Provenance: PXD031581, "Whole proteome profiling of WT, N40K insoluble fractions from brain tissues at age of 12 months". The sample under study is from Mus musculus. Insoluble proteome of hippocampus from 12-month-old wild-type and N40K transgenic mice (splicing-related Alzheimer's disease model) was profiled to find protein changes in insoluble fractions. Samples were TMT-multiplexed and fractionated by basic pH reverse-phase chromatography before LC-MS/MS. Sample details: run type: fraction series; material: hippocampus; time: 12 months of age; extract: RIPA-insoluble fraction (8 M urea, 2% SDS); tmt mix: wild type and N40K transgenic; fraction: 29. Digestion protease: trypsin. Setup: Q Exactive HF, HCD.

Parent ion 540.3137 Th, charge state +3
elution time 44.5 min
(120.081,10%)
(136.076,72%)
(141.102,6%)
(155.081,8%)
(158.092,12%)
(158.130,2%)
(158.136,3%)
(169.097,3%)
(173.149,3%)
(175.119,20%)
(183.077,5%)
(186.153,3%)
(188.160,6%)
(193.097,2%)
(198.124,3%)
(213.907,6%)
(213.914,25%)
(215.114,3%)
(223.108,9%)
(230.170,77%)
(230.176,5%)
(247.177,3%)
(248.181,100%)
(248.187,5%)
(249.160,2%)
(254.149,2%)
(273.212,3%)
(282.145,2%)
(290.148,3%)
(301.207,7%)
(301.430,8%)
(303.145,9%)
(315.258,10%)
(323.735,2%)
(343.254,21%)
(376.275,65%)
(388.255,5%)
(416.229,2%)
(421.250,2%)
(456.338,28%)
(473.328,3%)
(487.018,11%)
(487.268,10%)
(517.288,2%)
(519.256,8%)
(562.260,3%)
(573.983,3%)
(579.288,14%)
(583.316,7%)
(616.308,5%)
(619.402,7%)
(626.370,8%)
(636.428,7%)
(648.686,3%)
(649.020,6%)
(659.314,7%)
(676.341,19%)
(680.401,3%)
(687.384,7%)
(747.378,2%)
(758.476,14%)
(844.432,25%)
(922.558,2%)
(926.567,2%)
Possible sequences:
- [+229.1629]-LLYRPAPPSYGR (99%)
Formula: C73[13C]4H120N19[15N]O18 | Theoretical neutral mass: 1617.9194 Da | Precursor mass error: -0.1 ppm | Explained intensity: 47% | Source protein: Rho GTPase-activating protein 33 (Arhgap33, Q80YF9) | Termini: one end was not made by the enzyme | Residues whose order the peaks leave open: P8-G11
Peak labels: imm(Y) = 136.076, y1-NH3 = 158.092, y1 = 175.119, y2-NH3 = 215.114, whole tag = 230.170, int. PPS = 282.145, y5 2+ = 290.148, a1 = 315.258, b1 = 343.254, b4 2+ = 388.255, b2 = 456.338, y5-NH3 = 562.260, y5 = 579.288, b3 = 619.402, y6-NH3 = 659.314, y6 = 676.341, y7 = 747.378, b4-NH3 = 758.476, y8 = 844.432, b6-NH3 = 926.567